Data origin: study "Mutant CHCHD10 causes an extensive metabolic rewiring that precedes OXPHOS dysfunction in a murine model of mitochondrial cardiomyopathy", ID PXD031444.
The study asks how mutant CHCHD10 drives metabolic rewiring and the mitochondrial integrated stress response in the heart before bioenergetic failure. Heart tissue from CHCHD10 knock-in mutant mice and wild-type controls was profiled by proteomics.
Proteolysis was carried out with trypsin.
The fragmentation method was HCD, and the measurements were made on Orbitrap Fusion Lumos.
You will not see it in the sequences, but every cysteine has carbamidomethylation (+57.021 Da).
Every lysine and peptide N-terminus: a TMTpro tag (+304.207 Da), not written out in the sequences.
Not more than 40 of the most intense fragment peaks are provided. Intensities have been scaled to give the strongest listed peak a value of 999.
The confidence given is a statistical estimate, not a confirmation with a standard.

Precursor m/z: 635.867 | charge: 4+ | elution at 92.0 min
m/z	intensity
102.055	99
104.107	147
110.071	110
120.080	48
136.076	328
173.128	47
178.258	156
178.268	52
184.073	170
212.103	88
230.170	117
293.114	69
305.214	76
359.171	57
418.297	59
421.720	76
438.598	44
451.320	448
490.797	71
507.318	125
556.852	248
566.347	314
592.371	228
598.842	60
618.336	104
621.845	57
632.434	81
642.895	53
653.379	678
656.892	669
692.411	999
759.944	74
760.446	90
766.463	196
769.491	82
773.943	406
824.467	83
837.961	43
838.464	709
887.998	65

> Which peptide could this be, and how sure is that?
#1 FKEVAEAYEVLSDK (99%)

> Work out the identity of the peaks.
y1 = 451.320, y2 = 566.347, y3 = 653.379, y4 = 766.463, b3++ = 507.318, b4++ = 556.852, b5++ = 592.371, b6++ = 656.892, b7++ = 692.411, b8++ = 773.943, b9++ = 838.464, b10++ = 887.998, internal-YE = 293.114, imm(E) = 102.055, imm(F) = 120.080, imm(Y) = 136.076, intact tag = 305.214

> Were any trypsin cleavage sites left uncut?
Missed cleavages: 1; C-terminal to K2.

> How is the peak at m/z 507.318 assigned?
m/z 507.318: b3++, the first 3 residues (FKE), charge 2+.

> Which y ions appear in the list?
y1, y2, y3 and y4.

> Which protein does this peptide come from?
DnaJ homolog subfamily B member 2 (Dnajb2, Q9QYI5), residues 46 to 59.